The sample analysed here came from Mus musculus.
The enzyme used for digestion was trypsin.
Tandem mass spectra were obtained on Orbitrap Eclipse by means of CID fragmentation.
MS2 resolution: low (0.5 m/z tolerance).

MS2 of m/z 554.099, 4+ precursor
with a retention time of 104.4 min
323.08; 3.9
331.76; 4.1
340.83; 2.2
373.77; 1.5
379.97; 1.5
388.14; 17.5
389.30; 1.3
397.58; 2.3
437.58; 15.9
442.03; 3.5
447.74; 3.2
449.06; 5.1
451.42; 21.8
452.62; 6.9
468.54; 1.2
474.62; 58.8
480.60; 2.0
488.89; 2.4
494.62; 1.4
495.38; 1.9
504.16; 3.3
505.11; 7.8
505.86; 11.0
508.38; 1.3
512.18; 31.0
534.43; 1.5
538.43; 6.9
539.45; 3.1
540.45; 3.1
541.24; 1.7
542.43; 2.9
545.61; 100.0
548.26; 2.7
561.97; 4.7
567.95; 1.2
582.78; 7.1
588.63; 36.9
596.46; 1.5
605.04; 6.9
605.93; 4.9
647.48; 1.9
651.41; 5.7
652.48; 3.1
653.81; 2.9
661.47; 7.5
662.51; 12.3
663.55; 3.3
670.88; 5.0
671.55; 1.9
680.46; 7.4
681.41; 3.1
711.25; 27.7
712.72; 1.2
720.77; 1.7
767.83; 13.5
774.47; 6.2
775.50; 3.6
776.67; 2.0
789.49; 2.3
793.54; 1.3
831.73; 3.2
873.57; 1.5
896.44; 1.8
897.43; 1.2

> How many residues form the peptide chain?
Length: 11 residues.

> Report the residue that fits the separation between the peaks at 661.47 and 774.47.
Between the peaks lies a gap of 113.00, matching leucine or isoleucine (L/I), for which the residue mass is 113.08.

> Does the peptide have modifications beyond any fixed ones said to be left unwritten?
Yes, it is modified: a TMTpro tag on the N-terminus, a TMTpro tag on K7 and a TMTpro tag on K11.

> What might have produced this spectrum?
{"[TMTpro]-LQDLVDK[TMTpro]LQTK[TMTpro]": "almost certain, 99%"}

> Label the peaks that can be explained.
437.58 [b5^2]; 451.42 [y1]; 452.62 [y1 iso1]; 661.47 [b3]; 662.51 [y3-H2O or y6-NH3^2]; 680.46 [y3]; 681.41 [y3 iso1]; 711.25 [b7^2]; 767.83 [b8^2]; 774.47 [b4]; 831.73 [b9^2]

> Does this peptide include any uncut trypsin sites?
Cleavage did not occur after K7; the total is 1.

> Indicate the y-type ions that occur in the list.
y1 and y3.